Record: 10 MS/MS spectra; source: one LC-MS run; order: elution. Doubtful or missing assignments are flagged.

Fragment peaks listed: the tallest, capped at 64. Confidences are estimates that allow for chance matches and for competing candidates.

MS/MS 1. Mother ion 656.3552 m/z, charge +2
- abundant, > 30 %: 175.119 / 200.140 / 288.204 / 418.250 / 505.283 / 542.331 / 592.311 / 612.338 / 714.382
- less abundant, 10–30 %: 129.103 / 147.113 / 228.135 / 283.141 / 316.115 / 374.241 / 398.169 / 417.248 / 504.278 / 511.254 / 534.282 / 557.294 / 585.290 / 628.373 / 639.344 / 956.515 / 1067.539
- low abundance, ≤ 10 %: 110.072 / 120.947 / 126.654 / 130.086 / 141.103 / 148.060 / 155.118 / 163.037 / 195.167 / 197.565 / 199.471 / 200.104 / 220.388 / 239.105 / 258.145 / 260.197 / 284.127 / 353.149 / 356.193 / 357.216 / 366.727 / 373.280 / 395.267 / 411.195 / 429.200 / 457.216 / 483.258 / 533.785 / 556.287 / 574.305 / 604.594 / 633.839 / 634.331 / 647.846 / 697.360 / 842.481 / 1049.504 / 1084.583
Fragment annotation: y1 147.113 | y6 714.382 | y7 842.481 | y8 956.515 | y9 1084.583 | b2 228.135 | b3 356.193 | y1-H2O 129.103 | y1-NH3 130.086 | y2-NH3 258.145 | y6-NH3 697.360 | y9-NH3 1067.539 | y9-H2O++ 533.785 | y9-NH3++ 534.282 | b10-H2O++ 574.305 | a2 200.140 | prec-NH3++ 647.846
Candidate sequences:
- NIQNKPEVNQK | 98%
Calculated monoisotopic mass: 1310.6943 Da | Error: +1.2 ppm | Measured neutral mass: 1310.696 Da

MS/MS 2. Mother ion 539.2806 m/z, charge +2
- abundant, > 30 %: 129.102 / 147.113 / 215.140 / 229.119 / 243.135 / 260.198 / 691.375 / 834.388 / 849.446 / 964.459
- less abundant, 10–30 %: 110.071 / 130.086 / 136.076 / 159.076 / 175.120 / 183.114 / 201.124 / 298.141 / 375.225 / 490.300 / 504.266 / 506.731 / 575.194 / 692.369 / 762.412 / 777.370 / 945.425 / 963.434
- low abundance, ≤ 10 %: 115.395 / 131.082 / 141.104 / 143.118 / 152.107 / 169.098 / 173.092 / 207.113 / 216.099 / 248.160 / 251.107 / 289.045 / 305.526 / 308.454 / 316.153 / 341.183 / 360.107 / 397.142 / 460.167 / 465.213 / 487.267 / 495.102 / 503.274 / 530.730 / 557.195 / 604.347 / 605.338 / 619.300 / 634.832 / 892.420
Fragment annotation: y1 175.120 | y4 490.300 | y5 604.347 | y6 691.375 | y7 762.412 | y8 849.446 | b2 229.119 | b3 316.153 | b3-H2O 298.141 | a2 201.124
Candidate sequences:
- LDSASNTTLR | 99%
Calculated monoisotopic mass: 1076.5462 Da | Error: +0.4 ppm | Measured neutral mass: 1076.547 Da

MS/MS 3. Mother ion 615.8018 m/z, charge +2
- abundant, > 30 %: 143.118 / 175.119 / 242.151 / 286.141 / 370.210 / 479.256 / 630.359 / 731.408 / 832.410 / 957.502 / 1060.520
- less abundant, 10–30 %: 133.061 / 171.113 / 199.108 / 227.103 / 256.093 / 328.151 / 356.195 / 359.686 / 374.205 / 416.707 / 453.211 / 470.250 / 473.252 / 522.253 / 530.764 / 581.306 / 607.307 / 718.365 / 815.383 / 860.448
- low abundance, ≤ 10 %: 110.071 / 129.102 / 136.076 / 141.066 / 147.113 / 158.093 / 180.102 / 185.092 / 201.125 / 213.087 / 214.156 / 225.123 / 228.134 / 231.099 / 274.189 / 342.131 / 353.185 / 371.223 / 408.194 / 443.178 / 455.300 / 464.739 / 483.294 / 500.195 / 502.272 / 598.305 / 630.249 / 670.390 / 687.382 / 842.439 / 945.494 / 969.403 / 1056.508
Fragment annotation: y1 175.119 | y6 630.359 | y7 731.408 | y8 860.448 | y9 957.502 | y9++ 479.256 | b5 500.195 | y1-NH3 158.093 | y8-H2O 842.439 | y9-H2O++ 470.250 | b2-H2O 141.066 | b3-H2O 256.093 | int PTS 286.141 | int PET 328.151 | int DPE 342.131 | int DPET 443.178
Candidate sequences:
- ASDPETPTSVAR | 90%
Calculated monoisotopic mass: 1229.5888 Da | Error: +0.2 ppm | Measured neutral mass: 1229.589 Da

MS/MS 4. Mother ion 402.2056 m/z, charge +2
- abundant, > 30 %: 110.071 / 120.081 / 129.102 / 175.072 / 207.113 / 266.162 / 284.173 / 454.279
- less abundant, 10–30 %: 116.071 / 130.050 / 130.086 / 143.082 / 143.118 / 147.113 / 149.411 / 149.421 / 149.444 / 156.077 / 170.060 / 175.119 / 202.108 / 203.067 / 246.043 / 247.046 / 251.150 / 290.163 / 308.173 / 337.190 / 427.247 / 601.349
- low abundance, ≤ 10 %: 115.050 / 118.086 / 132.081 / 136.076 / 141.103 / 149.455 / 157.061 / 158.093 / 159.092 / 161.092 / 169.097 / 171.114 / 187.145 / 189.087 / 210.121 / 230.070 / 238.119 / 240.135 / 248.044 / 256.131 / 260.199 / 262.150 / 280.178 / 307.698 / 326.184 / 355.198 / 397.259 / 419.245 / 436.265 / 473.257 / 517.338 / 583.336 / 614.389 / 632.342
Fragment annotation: y1 147.113 | y2 284.173 | y3 397.259 | y4 454.279 | y5 601.349 | b2 203.067 | y1-H2O 129.102 | y1-NH3 130.086 | y2-H2O 266.162 | a2 175.072 | int GLH 308.173 | immonium H 110.071 | immonium F 120.081
Candidate sequences:
- DSFGLHK | 99%
Calculated monoisotopic mass: 802.3974 Da | Error: -0.9 ppm | Measured neutral mass: 802.397 Da

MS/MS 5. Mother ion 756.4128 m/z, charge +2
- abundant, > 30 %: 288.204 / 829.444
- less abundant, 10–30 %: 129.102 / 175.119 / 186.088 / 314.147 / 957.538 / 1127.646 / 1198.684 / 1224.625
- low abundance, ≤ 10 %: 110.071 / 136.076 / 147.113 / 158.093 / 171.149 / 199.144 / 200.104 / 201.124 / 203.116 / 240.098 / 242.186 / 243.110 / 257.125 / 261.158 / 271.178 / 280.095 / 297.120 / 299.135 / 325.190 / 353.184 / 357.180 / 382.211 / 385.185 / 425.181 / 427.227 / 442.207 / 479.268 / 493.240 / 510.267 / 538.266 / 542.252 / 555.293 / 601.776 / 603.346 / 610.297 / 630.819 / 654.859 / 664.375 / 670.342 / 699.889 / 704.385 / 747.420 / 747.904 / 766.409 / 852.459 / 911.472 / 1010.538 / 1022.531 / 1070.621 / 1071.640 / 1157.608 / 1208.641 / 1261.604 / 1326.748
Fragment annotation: y1 175.119 | y2 288.204 | y5 603.346 | y7 829.444 | y8 957.538 | y8++ 479.268 | y9 1070.621 | y10 1127.646 | y11 1198.684 | y12 1326.748 | b2 186.088 | b3 314.147 | b4 385.185 | b5 442.207 | b6 555.293 | b12 1224.625 | y2-NH3 271.178 | b3-NH3 297.120 | b5-NH3 425.181 | b6-NH3 538.266 | b8-NH3++ 382.211 | a2 158.093 | prec-NH3++ 747.904 | int AQ 200.104 | int SI 201.124 | int LK 242.186 | int QAG 257.125
Candidate sequences:
- NAQAGLKPESIDIR | 99%
Calculated monoisotopic mass: 1510.8104 Da | Error: +0.5 ppm | Measured neutral mass: 1510.811 Da

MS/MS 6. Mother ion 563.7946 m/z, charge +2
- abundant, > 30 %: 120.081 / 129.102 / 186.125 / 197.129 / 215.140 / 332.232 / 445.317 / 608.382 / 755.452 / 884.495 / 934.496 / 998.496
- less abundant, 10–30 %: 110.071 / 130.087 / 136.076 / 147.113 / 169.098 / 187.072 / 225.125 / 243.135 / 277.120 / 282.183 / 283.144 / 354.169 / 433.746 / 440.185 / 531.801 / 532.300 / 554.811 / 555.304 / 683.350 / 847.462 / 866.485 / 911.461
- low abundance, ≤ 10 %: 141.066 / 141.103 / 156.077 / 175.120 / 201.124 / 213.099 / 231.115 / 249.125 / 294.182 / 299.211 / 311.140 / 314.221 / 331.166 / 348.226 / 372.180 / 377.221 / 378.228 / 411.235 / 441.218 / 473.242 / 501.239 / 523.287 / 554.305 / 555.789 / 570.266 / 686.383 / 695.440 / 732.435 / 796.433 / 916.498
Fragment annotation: y1 147.113 | y2 294.182 | y3 441.218 | y4 570.266 | y5 683.350 | y6 796.433 | y7 911.461 | y8 998.496 | b3 331.166 | b6 686.383 | y1-H2O 129.102 | y1-NH3 130.087 | y3-CH4SO 377.221 | y4-NH3++ 277.120 | y6-CH4SO 732.435 | y7-CH4SO 847.462 | y8-CH4SO 934.496 | prec-CH4SO++ 531.801 | immonium F 120.081 | prec-CH4SO++ M+1 532.300
Candidate sequences:
- KSDLLEM[Oxidation]FK | 99%
Calculated monoisotopic mass: 1125.5740 Da | Error: +0.6 ppm | Measured neutral mass: 1125.575 Da

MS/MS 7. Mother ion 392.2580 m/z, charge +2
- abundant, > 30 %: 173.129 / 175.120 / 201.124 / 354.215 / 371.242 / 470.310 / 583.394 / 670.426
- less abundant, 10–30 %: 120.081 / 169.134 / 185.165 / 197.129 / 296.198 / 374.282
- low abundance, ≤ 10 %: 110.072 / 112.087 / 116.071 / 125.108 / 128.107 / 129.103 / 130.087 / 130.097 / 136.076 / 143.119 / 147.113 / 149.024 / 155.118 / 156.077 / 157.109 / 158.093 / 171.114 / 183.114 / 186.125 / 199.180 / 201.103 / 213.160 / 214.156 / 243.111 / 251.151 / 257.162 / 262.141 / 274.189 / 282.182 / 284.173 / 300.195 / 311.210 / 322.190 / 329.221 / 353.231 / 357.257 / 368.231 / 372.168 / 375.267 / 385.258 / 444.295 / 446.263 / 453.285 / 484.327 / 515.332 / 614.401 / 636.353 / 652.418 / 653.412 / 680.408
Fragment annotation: y1 175.120 | y4 484.327 | y5 583.394 | y6 670.426 | b2 201.124 | b3 300.195 | y1-H2O 157.109 | y1-NH3 158.093 | y6-H2O 652.418 | b2-H2O 183.114 | b3-H2O 282.182 | a2 173.129 | int VP-CO 169.134 | int VL-CO 185.165 | int VP 197.129 | int VL 213.160 | int VPV 296.198 | immonium R-NH3 112.087
Candidate sequences:
- LSVPVLR | 80%
- other | 20%
Measured neutral mass: 782.501 Da

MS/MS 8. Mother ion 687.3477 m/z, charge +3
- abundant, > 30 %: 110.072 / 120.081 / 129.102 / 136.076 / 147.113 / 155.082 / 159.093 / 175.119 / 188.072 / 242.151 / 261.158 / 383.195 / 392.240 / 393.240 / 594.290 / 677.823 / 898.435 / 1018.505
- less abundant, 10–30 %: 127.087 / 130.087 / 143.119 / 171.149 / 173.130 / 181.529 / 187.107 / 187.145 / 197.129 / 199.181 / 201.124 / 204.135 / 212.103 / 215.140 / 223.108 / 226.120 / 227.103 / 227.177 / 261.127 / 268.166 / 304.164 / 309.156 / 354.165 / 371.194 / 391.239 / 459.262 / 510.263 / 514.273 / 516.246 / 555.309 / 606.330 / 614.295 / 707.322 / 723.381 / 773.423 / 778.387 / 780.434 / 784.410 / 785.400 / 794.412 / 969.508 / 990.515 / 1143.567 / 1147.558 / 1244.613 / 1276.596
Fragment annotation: y1 147.113 | y2 204.135 | y6 594.290 | y8 794.412 | y10++ 510.263 | b2 242.151 | b3 371.194 | y1-H2O 129.102 | y1-NH3 130.087 | y2-NH3 187.107 | b3-NH3 354.165 | immonium F 120.081
Candidate sequences:
- QLEAISQGVDPQTVAGDFGK | 90%
Calculated monoisotopic mass: 2059.0222 Da | Error: -0.4 ppm | Measured neutral mass: 2059.021 Da

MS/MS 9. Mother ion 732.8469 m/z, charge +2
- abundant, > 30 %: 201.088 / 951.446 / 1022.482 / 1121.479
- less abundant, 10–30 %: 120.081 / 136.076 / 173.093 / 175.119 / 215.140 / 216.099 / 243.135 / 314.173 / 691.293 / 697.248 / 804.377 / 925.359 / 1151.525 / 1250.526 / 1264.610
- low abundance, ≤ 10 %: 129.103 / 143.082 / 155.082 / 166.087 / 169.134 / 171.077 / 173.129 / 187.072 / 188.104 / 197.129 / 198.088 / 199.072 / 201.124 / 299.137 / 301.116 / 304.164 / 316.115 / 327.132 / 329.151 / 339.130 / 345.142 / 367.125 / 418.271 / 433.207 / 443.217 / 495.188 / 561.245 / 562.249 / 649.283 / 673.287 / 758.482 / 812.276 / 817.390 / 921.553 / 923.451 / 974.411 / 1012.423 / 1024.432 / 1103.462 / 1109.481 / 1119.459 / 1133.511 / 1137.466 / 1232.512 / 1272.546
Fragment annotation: y1 175.119 | y2 304.164 | y3 433.207 | y4 562.249 | y5 691.293 | y6 804.377 | y7 951.446 | y8 1022.482 | y9 1151.525 | y10 1264.610 | b2 201.088 | b3 314.173 | b4 443.217 | y5-H2O 673.287 | y9-H2O 1133.511 | a2 173.093 | immonium F 120.081
Candidate sequences:
- AELEAFLEEEER | 99%
Calculated monoisotopic mass: 1463.6780 Da | Error: +0.8 ppm | Measured neutral mass: 1463.679 Da

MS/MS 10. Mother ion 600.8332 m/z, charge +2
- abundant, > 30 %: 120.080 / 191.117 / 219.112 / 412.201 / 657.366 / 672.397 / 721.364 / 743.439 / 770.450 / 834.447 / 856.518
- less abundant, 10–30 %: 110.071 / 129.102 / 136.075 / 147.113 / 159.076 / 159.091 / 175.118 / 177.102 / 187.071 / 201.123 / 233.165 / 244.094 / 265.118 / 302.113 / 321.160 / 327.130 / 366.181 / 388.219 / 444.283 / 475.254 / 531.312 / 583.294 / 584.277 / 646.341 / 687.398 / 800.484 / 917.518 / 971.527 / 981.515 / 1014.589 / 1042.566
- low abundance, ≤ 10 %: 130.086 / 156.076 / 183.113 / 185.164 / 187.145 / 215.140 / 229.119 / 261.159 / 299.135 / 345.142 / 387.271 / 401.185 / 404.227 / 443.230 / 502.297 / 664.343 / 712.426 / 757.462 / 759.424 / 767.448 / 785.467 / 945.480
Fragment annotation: y1 147.113 | y4 388.219 | y5 475.254 | y7 687.398 | y8 800.484 | y10 1014.589 | b2 302.113 | b3 401.185 | y1-H2O 129.102 | y1-NH3 130.086 | immonium W 159.091
Candidate sequences:
- WDVILVSPSGK | 90%
Calculated monoisotopic mass: 1199.6550 Da | Error: -2.6 ppm | Measured neutral mass: 1199.652 Da

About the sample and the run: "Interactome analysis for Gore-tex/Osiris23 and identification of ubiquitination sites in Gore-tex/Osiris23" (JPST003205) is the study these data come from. Source species: Drosophila melanogaster. S2 cells transfected with HA- or Flag-tagged Gox; RIPA lysis; immunoprecipitation with antibody magnetic beads; digestion; nanoLC C18 with LTQ-Orbitrap Velos Pro (CID, experiment 1) or Orbitrap Eclipse with Aurora column (HCD, experiments 2-3), data-dependent. Sample conditions: strain: Schneider 2 (S2) cells; material: cultured cells; medium: Sf-900II serum-free medium. Digested with trypsin.